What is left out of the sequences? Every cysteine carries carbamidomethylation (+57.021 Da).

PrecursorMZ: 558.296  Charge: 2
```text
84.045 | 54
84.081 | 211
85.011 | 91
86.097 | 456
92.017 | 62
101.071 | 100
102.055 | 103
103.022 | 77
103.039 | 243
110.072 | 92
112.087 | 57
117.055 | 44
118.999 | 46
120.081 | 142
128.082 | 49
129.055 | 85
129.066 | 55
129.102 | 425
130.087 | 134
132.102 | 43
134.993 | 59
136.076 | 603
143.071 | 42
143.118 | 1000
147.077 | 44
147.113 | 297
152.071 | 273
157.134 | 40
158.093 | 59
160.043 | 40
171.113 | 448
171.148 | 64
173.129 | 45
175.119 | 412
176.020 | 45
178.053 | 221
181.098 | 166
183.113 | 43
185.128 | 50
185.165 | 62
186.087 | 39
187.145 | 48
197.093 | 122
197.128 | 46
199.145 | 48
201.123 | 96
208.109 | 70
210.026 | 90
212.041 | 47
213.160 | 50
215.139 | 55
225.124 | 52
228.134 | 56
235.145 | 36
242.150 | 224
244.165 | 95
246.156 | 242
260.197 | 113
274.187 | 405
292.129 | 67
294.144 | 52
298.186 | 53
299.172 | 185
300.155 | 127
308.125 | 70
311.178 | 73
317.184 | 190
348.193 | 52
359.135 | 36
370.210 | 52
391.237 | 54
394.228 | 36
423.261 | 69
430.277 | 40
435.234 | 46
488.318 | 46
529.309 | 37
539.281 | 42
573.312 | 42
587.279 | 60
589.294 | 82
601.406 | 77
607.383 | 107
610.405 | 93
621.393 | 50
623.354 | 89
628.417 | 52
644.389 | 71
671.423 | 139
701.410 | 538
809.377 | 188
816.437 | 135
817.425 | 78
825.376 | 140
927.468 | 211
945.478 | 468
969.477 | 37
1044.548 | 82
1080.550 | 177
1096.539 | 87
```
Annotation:
y1	147.113
y3	391.237
y5	644.389
y6	701.410
y7	816.437
y8	945.478
y9	1044.548
b2	171.113
b3	300.155
b9	969.477
y1-H2O	129.102
y1-NH3	130.087
y8-H2O	927.468
a2	143.118
immonium E-H2O	84.045
immonium K-NH3	84.081
immonium E	102.055
immonium R-NH3	112.087
immonium F	120.081
Candidate peptides:
  AVEDGPRPFK: secure
Bonds covered: 7 of 9 | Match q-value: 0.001 | Source protein: Large ribosomal subunit protein uL18 (RPL5, P26321) | Residues: 134-143 | Order taken from the database: P6-R7, P8-F9

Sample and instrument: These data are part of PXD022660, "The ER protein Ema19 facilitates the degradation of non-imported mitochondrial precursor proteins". The study covers Chlamydomonas reinhardtii and Saccharomyces cerevisiae. Yeast grown in full glucose medium, glass-bead lysis, GFP-Trap pull-down, on-bead trypsin digest, C18 stage tips; 30 cm C18 column, 90 min gradient, Q Exactive HF, data-dependent top15 HCD. Experimental condition: material: cell lysate; medium: full medium with 2% glucose; extract: GFP-Trap co-immunoprecipitation, on-bead tryptic digest. Peptides were generated by digestion with trypsin. Data acquired on Q Exactive HF. The peak lists were processed by MaxQuant, which moves fragments of known charge to their 1+ m/z.